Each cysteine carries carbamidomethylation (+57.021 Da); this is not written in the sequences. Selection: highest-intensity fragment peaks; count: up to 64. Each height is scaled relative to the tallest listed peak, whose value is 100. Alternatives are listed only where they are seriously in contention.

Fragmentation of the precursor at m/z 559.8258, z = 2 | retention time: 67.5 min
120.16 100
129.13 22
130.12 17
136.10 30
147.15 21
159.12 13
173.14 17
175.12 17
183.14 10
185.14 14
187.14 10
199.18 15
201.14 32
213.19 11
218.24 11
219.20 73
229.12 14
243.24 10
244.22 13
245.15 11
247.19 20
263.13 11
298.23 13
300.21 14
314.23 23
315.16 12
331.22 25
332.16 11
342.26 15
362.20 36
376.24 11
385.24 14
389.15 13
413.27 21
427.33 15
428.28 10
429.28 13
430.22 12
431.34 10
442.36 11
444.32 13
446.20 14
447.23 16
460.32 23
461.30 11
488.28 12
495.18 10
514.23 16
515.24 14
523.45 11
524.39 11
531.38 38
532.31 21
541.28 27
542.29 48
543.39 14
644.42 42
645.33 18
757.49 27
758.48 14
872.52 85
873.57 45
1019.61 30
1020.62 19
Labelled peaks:
* 147.15 = y1
* 218.24 = y2
* 331.22 = y3
* 460.32 = y4
* 531.38 = y5
* 644.42 = y6
* 757.49 = y7
* 872.52 = y8
* 1019.61 = y9
* 247.19 = b2
* 362.20 = b3
* 129.13 = y1-18
* 201.14 = y2-17
* 229.12 = b2-18
* 219.20 = a2
* 447.23 = a4
* 120.16 = immonium F
* 645.33 = y6 M+1
* 758.48 = y7 M+1
* 873.57 = y8 M+1
* 1020.62 = y9 M+1
Call: VFDILAELAK
Conf.: high, 99%
Alternative assignments: none
Modifications: none; Monoisotopic mass: 1117.6383 Da; Precursor mass error: -1.1 ppm; Bonds covered: 9 of 9; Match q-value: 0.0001; Precursor neutral mass: 1117.637 Da

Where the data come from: In terms of species, the sample is from Exaiptasia diaphana. The digest was prepared with trypsin. The instrument was Orbitrap Fusion Lumos, and the fragmentation method was HCD. Fragments were measured at unit resolution, so match them within 0.5 m/z.